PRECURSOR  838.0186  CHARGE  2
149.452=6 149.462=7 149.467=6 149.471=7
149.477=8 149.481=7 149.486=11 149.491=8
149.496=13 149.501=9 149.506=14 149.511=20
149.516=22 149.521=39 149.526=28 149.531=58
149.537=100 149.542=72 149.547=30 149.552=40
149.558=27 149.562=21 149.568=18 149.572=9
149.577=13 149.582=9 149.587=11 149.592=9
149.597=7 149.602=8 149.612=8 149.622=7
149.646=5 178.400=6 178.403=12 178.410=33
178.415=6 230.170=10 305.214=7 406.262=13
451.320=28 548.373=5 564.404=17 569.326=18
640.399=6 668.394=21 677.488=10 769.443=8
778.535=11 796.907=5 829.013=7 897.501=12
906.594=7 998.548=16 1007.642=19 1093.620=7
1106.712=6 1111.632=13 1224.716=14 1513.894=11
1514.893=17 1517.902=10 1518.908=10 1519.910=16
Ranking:
- [TMTpro]-TYVTQTLLK[TMTpro] [confident, 99%]
Modifications: a TMTpro tag on the N-terminus and a TMTpro tag on K9
Chemical formula: C65[13C]14H133N13[15N]4O21
Calculated monoisotopic mass: 1674.0213 Da
Bond coverage: 8 of 8
Source protein: Origin recognition complex subunit 5 (ORC5, O43913)
Residues: 44-52
Species: Homo sapiens
Neutral mass: 1674.023 Da
Residues whose order the peaks leave open: none
Peak assignments: 451.32 y1, 564.40 y2, 677.49 y3, 778.54 y4, 906.59 y5, 1007.64 y6, 1106.71 y7, 406.26 b1, 569.33 b2, 668.39 b3, 769.44 b4, 897.50 b5, 998.55 b6, 1111.63 b7, 1224.72 b8, 1093.62 b7-H2O, 640.40 a3, 829.01 prec-H2O++, 305.21 intact tag

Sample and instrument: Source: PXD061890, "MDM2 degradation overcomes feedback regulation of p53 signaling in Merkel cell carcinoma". This one is from Homo sapiens. For digestion, trypsin was used. Recorded with HCD fragmentation (instrument: Orbitrap Fusion Lumos).